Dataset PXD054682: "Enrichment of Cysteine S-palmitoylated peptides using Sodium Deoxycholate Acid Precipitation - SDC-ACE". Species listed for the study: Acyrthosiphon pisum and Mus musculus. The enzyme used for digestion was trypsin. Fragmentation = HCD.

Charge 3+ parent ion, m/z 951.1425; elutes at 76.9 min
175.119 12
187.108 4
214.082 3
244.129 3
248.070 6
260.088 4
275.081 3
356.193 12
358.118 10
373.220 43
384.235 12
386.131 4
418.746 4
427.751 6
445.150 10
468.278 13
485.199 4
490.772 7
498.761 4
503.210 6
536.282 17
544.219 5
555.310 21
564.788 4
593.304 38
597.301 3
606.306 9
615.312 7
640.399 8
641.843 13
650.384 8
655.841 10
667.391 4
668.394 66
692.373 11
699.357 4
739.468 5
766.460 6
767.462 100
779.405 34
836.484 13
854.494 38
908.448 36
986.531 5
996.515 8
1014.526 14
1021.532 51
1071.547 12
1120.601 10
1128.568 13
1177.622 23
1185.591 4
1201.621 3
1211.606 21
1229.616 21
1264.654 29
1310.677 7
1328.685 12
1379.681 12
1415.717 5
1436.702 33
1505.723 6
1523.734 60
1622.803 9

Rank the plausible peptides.
[TMTpro]-YSIVSC[Carbamidomethyl]GGTVSGDSGVIESVGYPTR (prob. 99%)

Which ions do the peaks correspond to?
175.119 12 y1
187.108 4 internal-VS
214.082 3 unknown
244.129 3 internal-VSG
248.070 6 internal-SC[Carbamidomethyl]
260.088 4 internal-SGD
275.081 3 internal-C[Carbamidomethyl]GG
356.193 12 y3-17
358.118 10 unknown
373.220 43 y3
384.235 12 unknown
386.131 4 unknown
418.746 4 unknown
427.751 6 unknown
445.150 10 unknown
468.278 13 b1
485.199 4 unknown
490.772 7 unknown
498.761 4 unknown
503.210 6 unknown
536.282 17 y4
544.219 5 unknown
555.310 21 b2
564.788 4 unknown
593.304 38 y5
597.301 3 unknown
606.306 9 unknown
615.312 7 unknown
640.399 8 a3
641.843 13 unknown
650.384 8 b3-18
655.841 10 unknown
667.391 4 unknown
668.394 66 b3
692.373 11 y6
699.357 4 unknown
739.468 5 a4
766.460 6 unknown
767.462 100 b4
779.405 34 y7
836.484 13 b5-18
854.494 38 b5
908.448 36 y8
986.531 5 a6
996.515 8 b6-18
1014.526 14 b6
1021.532 51 y9
1071.547 12 b7
1120.601 10 y10
1128.568 13 b8
1177.622 23 y11
1185.591 4 unknown
1201.621 3 a9
1211.606 21 b9-18
1229.616 21 b9
1264.654 29 y12
1310.677 7 b10-18
1328.685 12 b10
1379.681 12 y13
1415.717 5 b11
1436.702 33 y14
1505.723 6 y15-18
1523.734 60 y15
1622.803 9 y16